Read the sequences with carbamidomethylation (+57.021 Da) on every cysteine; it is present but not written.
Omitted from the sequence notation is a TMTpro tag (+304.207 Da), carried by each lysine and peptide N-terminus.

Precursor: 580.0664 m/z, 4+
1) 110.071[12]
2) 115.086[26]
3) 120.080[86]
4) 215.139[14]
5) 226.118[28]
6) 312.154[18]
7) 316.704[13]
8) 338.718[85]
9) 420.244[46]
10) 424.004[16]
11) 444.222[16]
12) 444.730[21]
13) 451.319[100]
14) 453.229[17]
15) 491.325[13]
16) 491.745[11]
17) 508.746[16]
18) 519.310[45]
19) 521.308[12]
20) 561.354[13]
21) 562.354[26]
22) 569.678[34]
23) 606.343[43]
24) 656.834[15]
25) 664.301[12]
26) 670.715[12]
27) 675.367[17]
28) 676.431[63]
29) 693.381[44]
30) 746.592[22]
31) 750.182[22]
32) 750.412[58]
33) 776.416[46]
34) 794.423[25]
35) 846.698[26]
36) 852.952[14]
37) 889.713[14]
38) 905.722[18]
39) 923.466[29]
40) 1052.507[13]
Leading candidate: DVSSTEEFLELSPQK
Conf.: 0.99
Modified residues: only the fixed ones
Calculated monoisotopic mass: 2316.2346 Da
Mass error: +0.8 ppm
Cleavages seen: 9 of 14
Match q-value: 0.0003
Species: Homo sapiens
Order not shown by the fragments: F8-S12, P13-Q14
Explained peaks: 120.080 = imm. F; 226.118 = PQ internal; 338.718 = y3++; 420.244 = b1; 451.319 = y1; 519.310 = b2; 562.354 = y2-NH3; 606.343 = b3; 675.367 = b4-H2O; 676.431 = y3; 693.381 = b4; 776.416 = b5-H2O; 794.423 = b5; 923.466 = b6; 1052.507 = b7

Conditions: Sample organism: Homo sapiens. Experimental condition: run type: fraction series; material: spinal cord tissue; extract: high-pH reversed-phase peptide fraction; fraction: 62. Protein cleavage by trypsin. Fragmentation: HCD; instrument: Orbitrap Astral.